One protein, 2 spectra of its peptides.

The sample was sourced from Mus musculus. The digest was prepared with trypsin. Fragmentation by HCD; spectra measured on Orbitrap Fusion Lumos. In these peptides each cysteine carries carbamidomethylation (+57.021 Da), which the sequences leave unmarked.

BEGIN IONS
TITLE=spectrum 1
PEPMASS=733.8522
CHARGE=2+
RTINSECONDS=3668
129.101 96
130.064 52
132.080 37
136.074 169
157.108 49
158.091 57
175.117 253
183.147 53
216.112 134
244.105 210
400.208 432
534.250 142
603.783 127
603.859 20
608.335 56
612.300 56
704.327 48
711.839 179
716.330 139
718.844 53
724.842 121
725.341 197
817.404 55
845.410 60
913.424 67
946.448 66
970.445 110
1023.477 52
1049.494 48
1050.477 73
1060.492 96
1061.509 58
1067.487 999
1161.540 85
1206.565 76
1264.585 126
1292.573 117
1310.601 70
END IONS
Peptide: GWRPGSGFTNTMR
ID confidence: 99%
Competing matches: n/a
Identified fragments: 157.108 [y1-H2O], 158.091 [y1-NH3], 175.117 [y1], 216.112 [a2], 244.105 [b2], 400.208 [b3], 534.250 [y10++], 603.783 [y11-NH3++], 612.300 [y11++], 724.842 [prec-H2O++], 725.341 [prec-NH3++], 817.404 [a8], 845.410 [b8], 913.424 [y8], 946.448 [b9], 970.445 [y9], 1049.494 [y10-H2O], 1050.477 [y10-NH3], 1060.492 [b10], 1067.487 [y10], 1161.540 [b11], 1206.565 [y11-NH3], 1264.585 [a12], 1292.573 [b12]

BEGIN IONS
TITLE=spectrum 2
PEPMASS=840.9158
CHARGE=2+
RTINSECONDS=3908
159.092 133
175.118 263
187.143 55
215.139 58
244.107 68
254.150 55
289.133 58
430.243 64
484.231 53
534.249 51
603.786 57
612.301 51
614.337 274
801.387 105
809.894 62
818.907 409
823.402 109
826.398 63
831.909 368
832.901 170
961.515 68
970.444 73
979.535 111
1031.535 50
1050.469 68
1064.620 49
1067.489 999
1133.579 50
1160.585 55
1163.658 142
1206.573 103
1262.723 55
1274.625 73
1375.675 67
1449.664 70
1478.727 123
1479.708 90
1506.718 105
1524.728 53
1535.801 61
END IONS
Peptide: LTGWRPGSGFTNTMR
ID confidence: 99%
Competing matches: n/a
Identified fragments: 159.092 [immonium W], 175.118 [y1], 187.143 [a2], 215.139 [b2], 244.107 [internal GW], 254.150 [b3-H2O], 289.133 [y2-NH3], 534.249 [y10++], 603.786 [y11-NH3++], 612.301 [y11++], 614.337 [b5], 826.398 [y7], 831.909 [prec-H2O++], 970.444 [y9], 1050.469 [y10-NH3], 1067.489 [y10], 1160.585 [b11], 1206.573 [y11-NH3], 1274.625 [b12], 1375.675 [b13], 1449.664 [y13-NH3], 1478.727 [a14], 1506.718 [b14]

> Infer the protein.
Pyruvate kinase PKM (Pkm, P52480).

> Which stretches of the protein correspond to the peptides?
LTGWRPGSGFTNTMR (512-526), GWRPGSGFTNTMR (514-526).

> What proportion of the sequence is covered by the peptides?
3% of the protein: 15 of 531 residues.